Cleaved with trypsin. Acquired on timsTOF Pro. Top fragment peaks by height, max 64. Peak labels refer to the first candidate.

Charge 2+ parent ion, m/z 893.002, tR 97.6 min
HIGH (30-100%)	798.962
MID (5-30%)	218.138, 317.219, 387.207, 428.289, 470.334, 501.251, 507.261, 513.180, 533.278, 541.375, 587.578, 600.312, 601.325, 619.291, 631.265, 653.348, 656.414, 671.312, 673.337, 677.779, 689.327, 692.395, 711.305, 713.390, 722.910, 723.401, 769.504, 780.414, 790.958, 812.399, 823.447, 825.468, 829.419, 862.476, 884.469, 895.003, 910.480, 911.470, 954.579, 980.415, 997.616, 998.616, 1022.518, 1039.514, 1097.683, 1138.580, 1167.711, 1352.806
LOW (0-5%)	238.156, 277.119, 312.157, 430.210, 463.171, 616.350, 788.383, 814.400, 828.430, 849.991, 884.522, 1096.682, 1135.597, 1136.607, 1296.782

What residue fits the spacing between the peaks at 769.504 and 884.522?
The two peaks differ by 115.018; this matches aspartate (D), residue mass 115.027.

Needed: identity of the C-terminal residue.
K (lysine).

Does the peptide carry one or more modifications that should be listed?
No, none to report.

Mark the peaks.
470.334 y4 | 656.414 y5 +W | 769.504 y6 +L | 884.522 y7 +D | 997.616 y8 +L | 1096.682 y9 +V | 1167.711 y10 +A | 1352.806 y12 +GQ | 798.962 y14^2 +PF | 689.327 b7 | 788.383 b8 +V | 671.312 b7-H2O | 430.210 PFGQ internal | 600.312 PFGQAV internal | 998.616 y8+i | 1097.683 y9+i

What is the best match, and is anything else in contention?
STPFGQAVLDLWPLLK (0.99)

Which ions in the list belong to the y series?
y4, y5, y6, y7, y8, y9, y10, y12 and y14.

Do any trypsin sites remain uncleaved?
Zero missed sites.

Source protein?
Uncharacterized protein (EDS130_LOCUS1139, A0A813MZ30, Adineta ricciae), residues 105 to 120; number of other genes with the same peptide: 1.